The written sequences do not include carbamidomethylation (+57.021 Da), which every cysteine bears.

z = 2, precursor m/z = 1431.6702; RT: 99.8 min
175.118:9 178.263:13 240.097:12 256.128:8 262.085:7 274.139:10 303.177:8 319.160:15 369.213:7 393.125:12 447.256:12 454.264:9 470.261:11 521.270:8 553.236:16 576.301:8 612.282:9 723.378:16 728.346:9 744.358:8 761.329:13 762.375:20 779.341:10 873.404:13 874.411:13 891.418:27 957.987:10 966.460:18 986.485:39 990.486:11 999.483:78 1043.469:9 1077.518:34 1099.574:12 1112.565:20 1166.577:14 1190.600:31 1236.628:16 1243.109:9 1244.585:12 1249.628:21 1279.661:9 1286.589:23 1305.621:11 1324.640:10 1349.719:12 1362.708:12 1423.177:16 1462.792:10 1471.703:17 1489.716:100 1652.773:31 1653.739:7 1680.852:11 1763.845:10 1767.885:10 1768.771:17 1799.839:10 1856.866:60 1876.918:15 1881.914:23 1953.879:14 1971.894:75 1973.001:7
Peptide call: SVSLTCMINGFYPSDISVEWEKN[Deamidated]GK (prob. 90%)
Modified residues: deamidation on N23; Calculated mass: 2861.3252 Da; Mass error: +0.2 ppm; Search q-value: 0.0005; Neutral mass: 2861.326 Da; Residues the ladder does not order: S1-S3, L4-M7, I8-N9, P13-S14, N23-K25
Ions assigned:
175.118 9 n/a
178.263 13 n/a
240.097 12 n/a
256.128 8 b3-H2O
262.085 7 int TC
274.139 10 b3
303.177 8 n/a
319.160 15 y3
369.213 7 b4-H2O
393.125 12 int TCM
447.256 12 y4
454.264 9 n/a
470.261 11 b5-H2O
521.270 8 n/a
553.236 16 n/a
576.301 8 y5
612.282 9 n/a
723.378 16 n/a
728.346 9 n/a
744.358 8 y6-H2O
761.329 13 b7-H2O
762.375 20 y6
779.341 10 b7
873.404 13 y7-H2O
874.411 13 b8-H2O
891.418 27 y7
957.987 10 n/a
966.460 18 n/a
986.485 39 n/a
990.486 11 y8
999.483 78 n/a
1043.469 9 n/a
1077.518 34 y9
1099.574 12 n/a
1112.565 20 n/a
1166.577 14 n/a
1190.600 31 y10
1236.628 16 n/a
1243.109 9 n/a
1244.585 12 n/a
1249.628 21 n/a
1279.661 9 n/a
1286.589 23 y22-NH3^2
1305.621 11 y11
1324.640 10 n/a
1349.719 12 n/a
1362.708 12 n/a
1423.177 16 n/a
1462.792 10 n/a
1471.703 17 y13-H2O
1489.716 100 y13
1652.773 31 y14
1653.739 7 n/a
1680.852 11 n/a
1763.845 10 n/a
1767.885 10 n/a
1768.771 17 b16-NH3
1799.839 10 y15
1856.866 60 y16
1876.918 15 n/a
1881.914 23 n/a
1953.879 14 n/a
1971.894 75 n/a
1973.001 7 n/a

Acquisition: The sample under study is from Homo sapiens. Sample details: strain: HEK-293T; material: cells; genotype: transient overexpression of murine AIB1 exon 5 skipped isoform (AIB1∆5); time: 24 h after transfection; treatment: pull-down with anti-AIB1 antibody; extract: AIB1 immunoprecipitate. The digest was prepared with trypsin. Setup: Orbitrap Fusion Lumos, HCD.